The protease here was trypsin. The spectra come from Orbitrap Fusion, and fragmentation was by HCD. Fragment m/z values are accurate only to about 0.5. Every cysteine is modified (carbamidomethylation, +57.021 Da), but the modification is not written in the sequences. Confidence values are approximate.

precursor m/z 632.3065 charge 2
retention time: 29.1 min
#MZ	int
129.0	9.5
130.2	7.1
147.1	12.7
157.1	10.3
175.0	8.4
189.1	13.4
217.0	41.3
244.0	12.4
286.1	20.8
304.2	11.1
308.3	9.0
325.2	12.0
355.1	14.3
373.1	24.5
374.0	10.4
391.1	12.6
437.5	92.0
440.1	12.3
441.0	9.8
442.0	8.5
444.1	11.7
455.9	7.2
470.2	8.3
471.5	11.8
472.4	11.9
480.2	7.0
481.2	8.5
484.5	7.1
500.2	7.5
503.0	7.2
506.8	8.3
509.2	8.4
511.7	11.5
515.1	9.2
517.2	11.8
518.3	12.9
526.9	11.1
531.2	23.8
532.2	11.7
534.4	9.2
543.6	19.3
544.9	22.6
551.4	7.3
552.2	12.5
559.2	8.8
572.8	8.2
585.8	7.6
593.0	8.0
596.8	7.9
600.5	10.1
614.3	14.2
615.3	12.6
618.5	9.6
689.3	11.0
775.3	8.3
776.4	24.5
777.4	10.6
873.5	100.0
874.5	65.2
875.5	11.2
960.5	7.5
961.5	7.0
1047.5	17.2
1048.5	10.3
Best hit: TDSSPSASPSSLK
Probability: 0.99
Modifications: none | Elemental formula: C51H86N14O23 | Calculated mass: 1262.5990 Da | Precursor error: -0.5 ppm | Share of listed intensity explained: 53% | Backbone bonds with an ion: 7 of 12 | Measured neutral mass: 1262.598 Da | Order taken from the database: T1-D2, A7-S8, P9-L12
Explained peaks: 147.1 = y1 | 531.2 = y5 | 689.3 = y7 | 776.4 = y8 | 873.5 = y9 | 437.5 = y9++ | 960.5 = y10 | 1047.5 = y11 | 217.0 = b2 | 304.2 = b3 | 391.1 = b4 | 129.0 = y1-H2O | 286.1 = b3-H2O | 373.1 = b4-H2O | 470.2 = b5-H2O | 189.1 = a2 | 777.4 = y8 isotope | 874.5 = y9 isotope | 1048.5 = y11 isotope